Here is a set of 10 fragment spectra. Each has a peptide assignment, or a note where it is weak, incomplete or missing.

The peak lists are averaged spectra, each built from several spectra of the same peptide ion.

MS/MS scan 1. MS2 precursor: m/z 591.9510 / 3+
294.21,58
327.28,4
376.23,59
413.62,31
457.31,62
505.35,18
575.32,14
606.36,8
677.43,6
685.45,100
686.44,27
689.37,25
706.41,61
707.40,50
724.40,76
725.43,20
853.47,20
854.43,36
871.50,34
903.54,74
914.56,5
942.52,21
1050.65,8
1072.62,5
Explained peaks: 294.21 = y2+, 457.31 = y3+, 685.45 = y5+, 903.54 = y7+, 1050.65 = y8+, 724.40 = b6+, 871.50 = b7+, 942.52 = b8+, 505.35 = b4-H2O+, 706.41 = b6-H2O+, 853.47 = b7-H2O+, 1072.62 = b9-NH3+, 914.56 = a8+, 686.44 = y5+ iso1, 725.43 = b6+ iso1
Interpretation: QHWASNFAFLDYFK
Conf.: probable, 90%

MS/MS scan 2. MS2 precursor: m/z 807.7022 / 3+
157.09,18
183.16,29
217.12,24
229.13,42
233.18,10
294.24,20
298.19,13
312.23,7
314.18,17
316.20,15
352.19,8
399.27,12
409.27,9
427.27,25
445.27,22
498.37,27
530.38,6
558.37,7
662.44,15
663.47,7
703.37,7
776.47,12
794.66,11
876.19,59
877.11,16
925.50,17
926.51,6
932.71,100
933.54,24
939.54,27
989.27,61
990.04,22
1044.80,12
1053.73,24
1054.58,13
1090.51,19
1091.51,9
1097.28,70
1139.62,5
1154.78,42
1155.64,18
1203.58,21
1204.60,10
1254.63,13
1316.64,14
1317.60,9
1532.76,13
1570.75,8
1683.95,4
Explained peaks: 294.24 = y2+, 498.37 = y4+, 776.47 = y6+, 939.54 = y7+, 1316.64 = y10+, 794.66 = y12++, 876.19 = y13++, 932.71 = y14++, 989.27 = y15++, 1053.73 = y16++, 1097.28 = y17++, 1154.78 = y18++, 229.13 = b2+, 316.20 = b3+, 445.27 = b4+, 558.37 = b5+, 1570.75 = y12-NH3+, 298.19 = b3-H2O+, 427.27 = b4-H2O+, 1203.58 = b10-NH3+, 530.38 = a5+, 1204.60 = b10-NH3+ iso1, 1317.60 = y10+ iso1
Interpretation: LDSEIIYDRDFDYDYFGFK
Conf.: secure, 99%

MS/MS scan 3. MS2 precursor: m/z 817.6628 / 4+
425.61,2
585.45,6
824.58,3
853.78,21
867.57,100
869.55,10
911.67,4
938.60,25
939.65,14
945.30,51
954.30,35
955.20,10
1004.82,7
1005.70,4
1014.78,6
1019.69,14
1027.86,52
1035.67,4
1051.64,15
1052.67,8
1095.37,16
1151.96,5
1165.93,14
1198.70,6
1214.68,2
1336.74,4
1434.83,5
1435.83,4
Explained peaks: 585.45 = y5+, 867.57 = y8+, 938.60 = y9+, 1214.68 = y11+, 1035.67 = y20++, 1198.70 = b11+, 1434.83 = b13+, 853.78 = b16++, 954.30 = b19++, 1027.86 = b20++, 1165.93 = b22++, 945.30 = b19-H2O++, 1051.64 = y10+ or b10+, 939.65 = y9+ iso1, 1435.83 = b13+ iso1
Interpretation: LRAPDAAQVEFHVGVDGGSFYLAPNAQPGQR
Conf.: probable, 90%

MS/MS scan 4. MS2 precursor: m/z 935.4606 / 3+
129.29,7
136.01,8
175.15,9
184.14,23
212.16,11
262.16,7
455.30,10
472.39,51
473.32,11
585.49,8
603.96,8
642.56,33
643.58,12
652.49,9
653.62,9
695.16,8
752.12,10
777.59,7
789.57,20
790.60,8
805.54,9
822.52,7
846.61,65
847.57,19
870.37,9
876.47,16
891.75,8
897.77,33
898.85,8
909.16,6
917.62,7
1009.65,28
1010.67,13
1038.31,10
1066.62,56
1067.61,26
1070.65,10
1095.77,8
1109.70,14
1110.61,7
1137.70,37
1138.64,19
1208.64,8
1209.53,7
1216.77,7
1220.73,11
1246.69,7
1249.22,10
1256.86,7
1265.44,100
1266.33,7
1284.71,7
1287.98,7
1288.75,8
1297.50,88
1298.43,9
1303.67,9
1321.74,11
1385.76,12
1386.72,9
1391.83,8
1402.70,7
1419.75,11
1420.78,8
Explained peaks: 175.15 = y1+, 262.16 = y2+, 472.39 = y4+, 585.49 = y5+, 642.56 = y6+, 789.57 = y7+, 846.61 = y8+, 1009.65 = y9+, 1066.62 = y10+, 1137.70 = y11+, 1284.71 = y12+, 1385.76 = y13+, 1297.50 = y24++, 897.77 = y25+++, 212.16 = b2+, 822.52 = b7+, 1419.75 = b13+, 870.37 = b16++, 455.30 = y4-NH3+, 805.54 = b7-NH3+, 1246.69 = b11-NH3+, 1303.67 = b12-NH3+, 1402.70 = b13-NH3+, 184.14 = a2+, 752.12 = b14-H2O++ or y21+++, 136.01 = Y immonium, 473.32 = y4+ iso1, 643.58 = y6+ iso1, 790.60 = y7+ iso1, 847.57 = y8+ iso1, 1010.67 = y9+ iso1, 1067.61 = y10+ iso1, 1138.64 = y11+ iso1, 1386.72 = y13+ iso1, 1420.78 = b13+ iso1
Interpretation: NPPELDRPNTEGVTM(+15.99)AGYGFGLPISR
Conf.: secure, 99%

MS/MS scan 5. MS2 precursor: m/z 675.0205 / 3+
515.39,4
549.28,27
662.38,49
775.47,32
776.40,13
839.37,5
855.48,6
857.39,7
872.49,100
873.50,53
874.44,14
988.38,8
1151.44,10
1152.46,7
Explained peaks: 549.28 = y4+, 662.38 = y5+, 775.47 = y6+, 872.49 = y7+, 857.39 = b7+, 988.38 = b8+, 1151.44 = b9+, 855.48 = y7-NH3+, 839.37 = b7-H2O+, 776.40 = y6+ iso1, 873.50 = y7+ iso1, 1152.46 = b9+ iso1
Interpretation: LFHDKESMYPLLNFLR
Conf.: probable, 90%

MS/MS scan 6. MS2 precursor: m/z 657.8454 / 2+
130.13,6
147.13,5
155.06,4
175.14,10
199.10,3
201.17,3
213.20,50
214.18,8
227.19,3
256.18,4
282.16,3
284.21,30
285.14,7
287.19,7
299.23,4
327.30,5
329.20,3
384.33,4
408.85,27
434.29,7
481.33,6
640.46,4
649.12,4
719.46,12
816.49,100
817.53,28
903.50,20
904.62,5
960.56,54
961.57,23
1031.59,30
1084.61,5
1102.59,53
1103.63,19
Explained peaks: 175.14 = y1+, 434.29 = y3+, 719.46 = y6+, 816.49 = y7+, 408.85 = y7++, 903.50 = y8+, 960.56 = y9+, 1031.59 = y10+, 1102.59 = y11+, 213.20 = b2+, 284.21 = b3+, 1084.61 = y11-H2O+, 481.33 = b6-H2O+, 327.30 = a4+, 384.33 = a5+, 649.12 = parent-H2O++, 817.53 = y7+ iso1, 904.62 = y8+ iso1, 961.57 = y9+ iso1, 1103.63 = y11+ iso1
Interpretation: LVAAGSPGEVC(+57.02)VR
Conf.: secure, 99%

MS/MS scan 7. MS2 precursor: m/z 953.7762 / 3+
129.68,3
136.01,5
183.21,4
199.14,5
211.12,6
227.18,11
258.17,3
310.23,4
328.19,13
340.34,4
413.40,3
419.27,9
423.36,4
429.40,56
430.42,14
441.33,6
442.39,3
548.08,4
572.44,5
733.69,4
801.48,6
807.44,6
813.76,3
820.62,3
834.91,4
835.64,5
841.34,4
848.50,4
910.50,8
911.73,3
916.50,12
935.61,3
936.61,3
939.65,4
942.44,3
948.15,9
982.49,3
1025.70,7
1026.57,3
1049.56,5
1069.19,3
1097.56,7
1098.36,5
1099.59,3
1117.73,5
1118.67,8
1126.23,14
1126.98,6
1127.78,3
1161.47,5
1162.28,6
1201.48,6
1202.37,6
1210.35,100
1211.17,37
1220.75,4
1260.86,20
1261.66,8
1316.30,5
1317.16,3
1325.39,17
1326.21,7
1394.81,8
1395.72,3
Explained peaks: 419.27 = y3+, 310.23 = y5++, 848.50 = y7+, 935.61 = y8+, 1049.56 = y10+, 1220.75 = y12+, 1394.81 = y14+, 1025.70 = y20++, 1069.19 = y21++, 1097.56 = y22++, 1126.23 = y23++, 1210.35 = y25++, 1325.39 = y27++, 916.50 = y28+++, 211.12 = b2+, 340.34 = b3+, 441.33 = b4+, 733.69 = b15++, 820.62 = b17++, 423.36 = b4-H2O+, 183.21 = a2+, 1260.86 = y26++ or b27-H2O++, 948.15 = parent-H2O+++, 1395.72 = y14+ iso1
Interpretation: LPETPAGGSGRPETDSSGNGGSTQAEPFR
Conf.: secure, 99%

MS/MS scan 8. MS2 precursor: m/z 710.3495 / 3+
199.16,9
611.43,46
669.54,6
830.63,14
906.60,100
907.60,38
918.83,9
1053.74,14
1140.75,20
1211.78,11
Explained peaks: 611.43 = y5+, 906.60 = y8+, 1053.74 = y9+, 1140.75 = y10+, 1211.78 = y11+, 907.60 = y8+ iso1
Interpretation: PMPM(+15.99)VGMGTASFPVVHEAVR
Conf.: outside chance, 35%
Other possibilities: PMPMVGM(+15.99)GTASFPVVHEAVR (outside chance, 30%); PM(+15.99)PMVGMGTASFPVVHEAVR (outside chance, 25%)
The site of the modification is ambiguous.

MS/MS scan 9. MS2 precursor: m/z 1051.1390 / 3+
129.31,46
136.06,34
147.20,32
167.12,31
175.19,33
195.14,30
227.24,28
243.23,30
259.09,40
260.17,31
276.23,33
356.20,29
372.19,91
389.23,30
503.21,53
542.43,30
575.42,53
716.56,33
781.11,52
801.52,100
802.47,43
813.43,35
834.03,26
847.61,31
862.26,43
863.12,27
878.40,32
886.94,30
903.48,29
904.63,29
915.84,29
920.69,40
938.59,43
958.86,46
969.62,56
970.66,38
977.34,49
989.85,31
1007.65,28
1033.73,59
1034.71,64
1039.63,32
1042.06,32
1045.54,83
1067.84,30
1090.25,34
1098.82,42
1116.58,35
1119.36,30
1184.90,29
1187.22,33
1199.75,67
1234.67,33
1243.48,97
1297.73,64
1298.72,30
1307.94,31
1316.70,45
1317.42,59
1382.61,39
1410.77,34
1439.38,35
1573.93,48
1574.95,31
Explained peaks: 147.20 = y1+, 575.42 = y4+, 801.52 = y6+, 938.59 = y7+, 1297.73 = y10+, 1410.77 = y11+, 1573.93 = y12+, 920.69 = y14++, 977.34 = y15++, 1034.71 = y16++, 1098.82 = y17++, 1199.75 = y19++, 1243.48 = y20++, 1316.70 = y21++, 878.40 = y21+++, 276.23 = b2+, 243.23 = y2-NH3+, 389.23 = b3+ or y3+, 915.84 = b22-H2O+++ or y22-H2O+++, 1045.54 = parent-H2O+++, 136.06 = Y immonium, 802.47 = y6+ iso1, 1298.72 = y10+ iso1, 1574.95 = y12+ iso1
Interpretation: QM(+15.99)LMFSSDQDLHEYITEEHPEWELK
Conf.: favoured, 70%
Other possibilities: QMLM(+15.99)FSSDQDLHEYITEEHPEWELK (outside chance, 25%)
The site of the modification is ambiguous.

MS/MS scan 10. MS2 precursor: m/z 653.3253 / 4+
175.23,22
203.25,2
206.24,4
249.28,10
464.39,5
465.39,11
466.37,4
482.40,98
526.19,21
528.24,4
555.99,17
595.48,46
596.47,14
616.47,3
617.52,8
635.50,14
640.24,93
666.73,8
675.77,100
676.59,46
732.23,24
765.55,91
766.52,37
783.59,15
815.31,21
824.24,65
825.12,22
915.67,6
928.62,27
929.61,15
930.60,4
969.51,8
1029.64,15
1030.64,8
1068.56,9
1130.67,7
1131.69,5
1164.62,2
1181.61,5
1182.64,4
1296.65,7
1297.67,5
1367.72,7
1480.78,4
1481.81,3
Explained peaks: 175.23 = y1+, 482.40 = y4+, 595.48 = y5+, 765.55 = y7+, 928.62 = y8+, 1029.64 = y9+, 1130.67 = y10+, 616.47 = b5+, 969.51 = b8+, 1068.56 = b9+, 1181.61 = b10+, 1296.65 = b11+, 1367.72 = b12+, 1480.78 = b13+, 528.24 = b14+++, 464.39 = y4-H2O+, 635.50 = y6-NH3+, 1164.62 = b10-NH3+, 732.23 = b13-H2O++, 555.99 = b15-H2O+++ or b15-NH3+++, 596.47 = y5+ iso1, 766.52 = y7+ iso1, 1030.64 = y9+ iso1, 1131.69 = y10+ iso1, 1182.64 = b10+ iso1, 1297.67 = b11+ iso1, 1481.81 = b13+ iso1
Interpretation: QESDRHTDVLDAITTYLGIGSYR
Conf.: secure, 99%

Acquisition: Species: Zea mays. Peptide fragmentation: HCD. Fragment m/z values are accurate only to about 0.5.